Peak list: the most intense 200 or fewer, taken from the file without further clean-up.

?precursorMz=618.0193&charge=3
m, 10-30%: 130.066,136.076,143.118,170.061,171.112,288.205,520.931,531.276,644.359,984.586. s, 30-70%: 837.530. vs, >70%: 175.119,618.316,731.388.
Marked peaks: 175.119 y1 +R, 531.276 y5, 644.359 y6 +L, 731.388 y7 +S, 837.530 b8, 984.586 b9 +F
Candidates: {"RLLVGALNFHSLMAPGR": 0.90}
Mods: none; Chemical formula: C83H138N26O20S; Theoretical neutral mass: 1851.0301 Da; Error: +3.2 ppm; Bonds covered: 6 of 16; Neutral mass: 1851.036 Da; Residues whose order the peaks leave open: R1-N8, M13-G16

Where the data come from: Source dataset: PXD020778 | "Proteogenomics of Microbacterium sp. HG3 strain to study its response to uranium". The biological material was derived from Microbacterium sp. Sample details: strain: HG3. Enzyme: trypsin. The mass spectrometer was Q Exactive HF.